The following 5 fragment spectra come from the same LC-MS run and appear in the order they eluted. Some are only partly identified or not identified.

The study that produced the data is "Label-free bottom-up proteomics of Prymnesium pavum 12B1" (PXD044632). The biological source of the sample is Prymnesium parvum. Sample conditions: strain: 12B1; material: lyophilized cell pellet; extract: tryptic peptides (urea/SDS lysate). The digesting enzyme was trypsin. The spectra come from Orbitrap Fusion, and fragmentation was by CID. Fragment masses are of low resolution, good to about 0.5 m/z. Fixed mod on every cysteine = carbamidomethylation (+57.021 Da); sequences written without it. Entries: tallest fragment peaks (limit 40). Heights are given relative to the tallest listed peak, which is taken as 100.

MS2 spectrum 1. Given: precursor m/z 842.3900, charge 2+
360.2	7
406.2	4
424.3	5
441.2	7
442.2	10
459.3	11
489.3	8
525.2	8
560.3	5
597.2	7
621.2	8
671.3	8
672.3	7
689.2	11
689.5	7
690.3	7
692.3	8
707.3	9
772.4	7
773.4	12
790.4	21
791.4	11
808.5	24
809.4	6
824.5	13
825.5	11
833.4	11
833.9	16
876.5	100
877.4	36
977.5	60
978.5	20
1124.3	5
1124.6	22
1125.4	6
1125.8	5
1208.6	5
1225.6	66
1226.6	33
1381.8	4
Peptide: TSNGVTFTPSATNSN(+0.98)GK
Confidence: high
Also possible: TSNGVTFTPSATN(+0.98)SNGK - very low
Localization is not certain.
Formula: C69H110N20O29 | Explained intensity: 78% | Source protein: Uncharacterized protein (AB1Y20_001295, A0AB34K7E0) | Position in protein: 117-133 | Residues whose order the peaks leave open: T1-N3, P9-S10, T12-N13, S14-K17
Interpreted peaks (best match): 406.2 = y4, 621.2 = y6 +TN, 692.3 = y7 +A, 876.5 = y9 +PS, 977.5 = y10 +T, 489.3 = y10^2, 1124.6 = y11 +F, 1225.6 = y12 +T, 1381.8 = y14 +GV, 360.2 = b4, 459.3 = b5 +V, 560.3 = b6 +T, 707.3 = b7 +F, 808.5 = b8 +T, 1208.6 = y12-17, 441.2 = b5-18, 442.2 = b5-17, 689.2 = b7-18, 790.4 = b8-18, 833.4 = precursor-18^2, 809.4 = b8 M+1, 877.4 = y9 M+1, 978.5 = y10 M+1, 1226.6 = y12 M+1

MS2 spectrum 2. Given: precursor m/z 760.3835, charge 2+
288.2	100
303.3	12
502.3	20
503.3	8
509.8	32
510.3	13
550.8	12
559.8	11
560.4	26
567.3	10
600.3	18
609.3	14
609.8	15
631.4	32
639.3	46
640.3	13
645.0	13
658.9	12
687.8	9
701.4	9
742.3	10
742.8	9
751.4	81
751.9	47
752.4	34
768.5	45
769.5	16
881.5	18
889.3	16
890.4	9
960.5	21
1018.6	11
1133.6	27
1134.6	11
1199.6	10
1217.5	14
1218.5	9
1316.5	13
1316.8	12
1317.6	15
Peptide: (+27.99)-MAGVDHIHAGTVVGK
Confidence: high
Formula: C65H106N20O20S | Explained intensity: 74% | Source protein: Ribulose bisphosphate carboxylase large chain (rbcL, Q9GFX2) | Position in protein: 294-308 | Residues whose order the peaks leave open: M1-G3, G10-T11, G14-K15
Interpreted peaks: 303.3 = y3 +VGK, 560.4 = y6 +GTV, 631.4 = y7 +A, 768.5 = y8 +H, 881.5 = y9 +I, 1018.6 = y10 +H, 509.8 = y10^2, 1133.6 = y11 +D, 567.3 = y11^2, 288.2 = b3 +(+27.99)-MAG, 502.3 = b5 +VD, 639.3 = b6 +H, 889.3 = b8 +IH, 960.5 = b9 +A, 559.8 = b11^2 +GT, 1217.5 = b12 +V, 609.3 = b12^2, 1316.5 = b13 +V, 658.9 = b13^2, 1199.6 = b12-18, 751.4 = precursor-18^2, 640.3 = b6 M+1, 769.5 = y8 M+1, 890.4 = b8 M+1, 1134.6 = y11 M+1, 1218.5 = b12 M+1

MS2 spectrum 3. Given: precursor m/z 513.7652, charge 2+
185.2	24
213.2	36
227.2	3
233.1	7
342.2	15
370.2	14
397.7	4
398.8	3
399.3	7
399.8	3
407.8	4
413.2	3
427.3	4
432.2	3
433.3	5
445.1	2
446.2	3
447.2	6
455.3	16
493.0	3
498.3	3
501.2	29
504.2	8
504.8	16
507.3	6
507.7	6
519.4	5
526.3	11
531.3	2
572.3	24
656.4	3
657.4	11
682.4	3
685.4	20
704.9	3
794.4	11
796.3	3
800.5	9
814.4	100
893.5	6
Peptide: LVELAMHVD
Confidence: very high
Formula: C45H75N11O14S | Explained intensity: 79% | Source protein: Glyceraldehyde-3-phosphate dehydrogenase (AB1Y20_022089, A0AB34JHZ5) | Position in protein: 325-333 | Residues whose order the peaks leave open: L1-V2
Interpreted peaks: 233.1 = y2 +VD, 370.2 = y3 +H, 501.2 = y4 +M, 572.3 = y5 +A, 685.4 = y6 +L, 814.4 = y7 +E, 407.8 = y7^2, 213.2 = b2 +LV, 342.2 = b3 +E, 455.3 = b4 +L, 526.3 = b5 +A, 657.4 = b6 +M, 794.4 = b7 +H, 893.5 = b8 +V, 796.3 = y7-18, 185.2 = a2, 498.3 = a5, 504.8 = precursor-18^2

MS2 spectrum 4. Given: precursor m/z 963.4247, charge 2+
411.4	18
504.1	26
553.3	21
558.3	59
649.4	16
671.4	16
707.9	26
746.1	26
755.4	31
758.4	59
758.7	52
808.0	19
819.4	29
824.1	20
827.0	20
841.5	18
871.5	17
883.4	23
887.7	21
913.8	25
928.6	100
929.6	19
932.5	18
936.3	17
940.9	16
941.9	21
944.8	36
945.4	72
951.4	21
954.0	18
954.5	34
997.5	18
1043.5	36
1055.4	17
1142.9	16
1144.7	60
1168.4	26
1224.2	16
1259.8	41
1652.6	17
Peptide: unassigned

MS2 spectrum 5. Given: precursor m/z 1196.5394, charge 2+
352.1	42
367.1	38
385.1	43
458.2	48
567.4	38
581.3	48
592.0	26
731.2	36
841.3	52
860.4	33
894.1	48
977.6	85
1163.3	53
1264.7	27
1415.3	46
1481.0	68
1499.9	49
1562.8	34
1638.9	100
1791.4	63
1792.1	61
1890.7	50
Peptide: DITFNYASTDTADFVQTPTAN(+0.98)V
Confidence: moderate
Interpreted peaks: 731.2 = y7, 977.6 = y9 +FV, 1163.3 = y11 +AD, 1264.7 = y12 +T, 1481.0 = y14 +TD, 1638.9 = y16 +AS, 1562.8 = b14, 1890.7 = b17 +VQT